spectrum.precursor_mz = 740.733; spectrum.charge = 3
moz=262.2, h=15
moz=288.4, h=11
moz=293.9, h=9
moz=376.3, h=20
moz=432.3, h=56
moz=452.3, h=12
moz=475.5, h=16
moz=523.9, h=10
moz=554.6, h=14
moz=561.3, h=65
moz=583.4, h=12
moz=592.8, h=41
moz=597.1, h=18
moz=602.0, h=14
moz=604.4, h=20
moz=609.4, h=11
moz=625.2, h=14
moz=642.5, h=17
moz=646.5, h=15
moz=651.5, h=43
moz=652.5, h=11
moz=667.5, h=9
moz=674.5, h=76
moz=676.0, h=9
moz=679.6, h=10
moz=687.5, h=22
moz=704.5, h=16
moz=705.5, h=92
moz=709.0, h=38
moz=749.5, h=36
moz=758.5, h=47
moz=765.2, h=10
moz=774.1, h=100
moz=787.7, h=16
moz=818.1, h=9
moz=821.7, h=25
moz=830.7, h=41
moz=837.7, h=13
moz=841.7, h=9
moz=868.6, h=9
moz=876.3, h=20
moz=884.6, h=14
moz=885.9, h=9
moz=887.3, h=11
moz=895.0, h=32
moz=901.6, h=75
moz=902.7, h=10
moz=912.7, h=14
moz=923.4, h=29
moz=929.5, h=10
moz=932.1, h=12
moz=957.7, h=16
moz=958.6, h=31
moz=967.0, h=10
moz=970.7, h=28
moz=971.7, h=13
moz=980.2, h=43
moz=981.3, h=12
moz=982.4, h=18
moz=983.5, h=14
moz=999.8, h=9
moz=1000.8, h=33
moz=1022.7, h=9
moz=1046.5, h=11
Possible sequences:
#1 [iTRAQ8plex]-AVETPPM[Oxidation]SSVNLLEGLSR [0.99]
Formula: C88[13C]7H162N25[15N]O32S
Calculated monoisotopic mass: 2219.1774 Da
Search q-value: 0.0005
From protein: GTPase activating protein and VPS9 domains 1 (Gapvd1, A0A8I5Y674)
Protein positions: 387-404
Observed mass: 2219.177 Da
Residues the ladder does not order: P5-V10, G15-L16, S17-R18
Assigned peaks:
y2 +SR: 262.2
y4 +GL: 432.3
y5 +E: 561.3
y6 +L: 674.5
y7 +L: 787.7
y8 +N: 901.6
y14++: 758.5
b1 +[iTRAQ8plex]-A: 376.3
b2 +V: 475.5
b3 +E: 604.4
b4 +T: 705.5
b12++: 774.1
b13++ +L: 830.7
b14++ +E: 895.0
b16++ +GL: 980.2
y8-NH3: 884.6
b4-H2O: 687.5
b9-H2O++: 602.0
b10-H2O++: 651.5
b12-H2O++: 765.2
b13-H2O++: 821.7
b15++ or y17++: 923.4
y8 isotope: 902.7

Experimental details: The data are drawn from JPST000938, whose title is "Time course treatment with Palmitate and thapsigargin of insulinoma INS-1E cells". Species sampled: Rattus rattus. Recorded for this sample: material: INS-1E insulinoma cells; strain: INS-1E. Protease for the digest: trypsin. Tandem mass spectra were obtained on LTQ Orbitrap Velos by means of CID fragmentation. Fragment tolerance: 0.5 m/z.